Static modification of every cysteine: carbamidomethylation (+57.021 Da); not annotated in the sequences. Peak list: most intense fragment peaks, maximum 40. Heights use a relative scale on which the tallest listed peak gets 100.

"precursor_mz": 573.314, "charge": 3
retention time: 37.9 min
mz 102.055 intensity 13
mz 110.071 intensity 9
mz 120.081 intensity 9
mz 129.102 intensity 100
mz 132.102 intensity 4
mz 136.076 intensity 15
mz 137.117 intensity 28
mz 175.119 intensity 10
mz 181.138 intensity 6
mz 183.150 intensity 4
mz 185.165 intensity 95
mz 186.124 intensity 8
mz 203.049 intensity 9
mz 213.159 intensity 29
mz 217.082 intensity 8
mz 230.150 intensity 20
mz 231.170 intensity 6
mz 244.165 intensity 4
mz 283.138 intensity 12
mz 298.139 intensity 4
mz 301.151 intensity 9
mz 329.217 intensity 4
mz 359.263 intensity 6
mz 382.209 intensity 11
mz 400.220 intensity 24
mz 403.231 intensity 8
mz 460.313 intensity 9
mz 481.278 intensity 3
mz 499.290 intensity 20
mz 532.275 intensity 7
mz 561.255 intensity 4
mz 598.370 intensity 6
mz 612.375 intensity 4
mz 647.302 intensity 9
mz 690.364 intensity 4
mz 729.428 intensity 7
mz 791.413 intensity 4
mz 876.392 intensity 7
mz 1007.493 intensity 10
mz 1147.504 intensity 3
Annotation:
| m/z | ion |
|---|---|
| 102.055 | immonium E |
| 132.102 | y_1 |
| 185.165 | a_2 |
| 213.159 | b_2 |
| 231.170 | y_2 |
| 301.151 | int(DGK) |
| 329.217 | int(TKV) |
| 359.263 | y_3 |
| 400.220 | int(VDGK) |
| 460.313 | y_4 |
| 612.375 | b_6 |
| 690.364 | y_6 |
| 791.413 | y_7 |
| 1007.493 | y_9 |
Candidate sequences:
1. IVDGKVVSETN[Deamidated]DTKVL (confidence 99%)
Modifications: deamidation on N11
Elemental formula: C74H128N18O28
Theoretical neutral mass: 1716.9145 Da

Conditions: The sample analysed here came from Homo sapiens. The sample: strain: MCF-7; material: cell lysate; method: SILAC, Q Exactive; silac pair: MCF-7 vs MCF-7 control. The fragments were produced by HCD.